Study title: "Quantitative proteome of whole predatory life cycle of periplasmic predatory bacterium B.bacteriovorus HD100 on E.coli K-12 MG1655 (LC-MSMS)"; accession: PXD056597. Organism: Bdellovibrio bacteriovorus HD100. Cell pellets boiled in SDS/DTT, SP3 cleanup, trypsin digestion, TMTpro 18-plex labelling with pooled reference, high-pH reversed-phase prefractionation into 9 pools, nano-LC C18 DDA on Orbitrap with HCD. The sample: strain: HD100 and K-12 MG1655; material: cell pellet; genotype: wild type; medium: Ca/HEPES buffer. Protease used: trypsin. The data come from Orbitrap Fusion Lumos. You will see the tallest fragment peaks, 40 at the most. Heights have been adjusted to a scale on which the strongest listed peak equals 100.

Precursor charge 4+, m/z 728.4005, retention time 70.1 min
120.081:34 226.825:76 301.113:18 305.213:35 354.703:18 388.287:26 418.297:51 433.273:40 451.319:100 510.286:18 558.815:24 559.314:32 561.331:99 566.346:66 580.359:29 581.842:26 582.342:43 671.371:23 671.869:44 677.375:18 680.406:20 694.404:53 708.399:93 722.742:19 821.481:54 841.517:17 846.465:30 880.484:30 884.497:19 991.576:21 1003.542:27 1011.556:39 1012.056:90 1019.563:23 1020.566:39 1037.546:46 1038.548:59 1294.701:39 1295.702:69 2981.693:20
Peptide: (tmtpro)-QQFLNGQVDK(tmtpro)YTWQDK(tmtpro), probability 99%
PTMs: a TMTpro tag on the N-terminus, a TMTpro tag on K10 and a TMTpro tag on K16
Monoisotopic mass: 2909.5857 Da
Explained intensity: 41%
Bonds covered: 9 of 15
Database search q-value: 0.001
Protein: Lipopolysaccharide biosynthesis protein (rffA, Q6MLY2)
Protein positions: 214-229
Organism: Bdellovibrio bacteriovorus
Order not shown by the fragments: N5-V8, D9-T12
Annotated peaks:
120.081 immonium F
305.213 intact tag
433.273 b1
451.319 y1
561.331 b2
566.346 y2
677.375 y3-NH3
680.406 a3
694.404 y3
708.399 b3
821.481 b4
846.465 y8++
880.484 y4